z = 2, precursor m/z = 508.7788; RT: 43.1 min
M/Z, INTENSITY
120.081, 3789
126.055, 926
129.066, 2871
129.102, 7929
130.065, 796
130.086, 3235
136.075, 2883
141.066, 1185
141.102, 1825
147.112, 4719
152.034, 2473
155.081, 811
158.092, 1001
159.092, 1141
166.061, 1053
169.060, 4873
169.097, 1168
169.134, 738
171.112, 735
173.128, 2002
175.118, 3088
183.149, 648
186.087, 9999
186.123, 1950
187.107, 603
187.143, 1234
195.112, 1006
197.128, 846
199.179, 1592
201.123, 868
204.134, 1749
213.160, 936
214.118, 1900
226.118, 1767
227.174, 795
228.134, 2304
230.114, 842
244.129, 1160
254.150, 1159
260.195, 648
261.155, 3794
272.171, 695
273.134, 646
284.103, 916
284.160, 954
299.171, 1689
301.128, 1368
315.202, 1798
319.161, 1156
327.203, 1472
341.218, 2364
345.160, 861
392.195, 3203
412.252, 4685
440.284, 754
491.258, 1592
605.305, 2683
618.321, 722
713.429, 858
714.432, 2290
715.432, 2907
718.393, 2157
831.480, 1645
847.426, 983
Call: GQLINVMNK (0.99)
Monoisotopic mass: 1015.5485 Da
Precursor error: -5.3 ppm
Explained intensity: 48%
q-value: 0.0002
Observed mass: 1015.543 Da
Residues whose order the peaks leave open: G1-Q2
Annotated peaks:
ion	m/z
y1	147.112
y2	261.155
y3	392.195
y4	491.258
y5	605.305
y6	718.393
y7	831.480
b2	186.087
b3	299.171
b4	412.252
y1-H2O	129.102
y1-NH3	130.086
y2-NH3	244.129
b2-NH3	169.060
a2	158.092
internal INV	327.203
internal LIN	341.218
internal NVM	345.160
internal LINV	440.284

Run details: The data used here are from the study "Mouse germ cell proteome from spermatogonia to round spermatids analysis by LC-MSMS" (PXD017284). Origin (species): Mus musculus. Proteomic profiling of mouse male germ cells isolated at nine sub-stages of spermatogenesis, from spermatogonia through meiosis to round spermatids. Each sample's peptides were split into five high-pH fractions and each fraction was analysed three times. Experimental condition: material: male germ cells; fraction: fraction 4. Cleavage enzyme: trypsin. MS2 spectra: HCD, acquired on Q Exactive HF.